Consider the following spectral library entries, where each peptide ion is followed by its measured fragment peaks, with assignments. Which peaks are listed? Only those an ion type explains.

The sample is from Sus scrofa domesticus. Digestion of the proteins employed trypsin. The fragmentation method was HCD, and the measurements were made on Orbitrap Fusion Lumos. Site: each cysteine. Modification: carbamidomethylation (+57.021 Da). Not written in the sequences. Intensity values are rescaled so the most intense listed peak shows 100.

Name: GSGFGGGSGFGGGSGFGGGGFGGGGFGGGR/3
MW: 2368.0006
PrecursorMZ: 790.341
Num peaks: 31
120.081 55 immonium F
172.072 3 GGG internal
175.120 10 y1
177.103 9 GF-CO internal
205.098 3 GF internal
289.163 6 y3
319.142 4 GFGG internal
329.158 2 y4-NH3
346.185 15 y4
378.178 2 a5
388.163 2 b5-H2O
406.172 3 b5
435.201 3 a6
445.184 5 b6-H2O
463.195 2 b6
493.253 5 y5
550.273 9 y6
607.297 16 y7
664.318 33 y8
721.340 100 y9
793.332 2 b10-H2O
850.355 5 b11-H2O
868.412 14 y10
925.432 14 y11
982.455 12 y12
1039.478 27 y13
1312.553 4 b17-H2O
1330.564 2 b17
1331.566 3 b17 isotope
1483.596 6 b20-H2O
1501.612 8 b20
How sure: near certain, 98%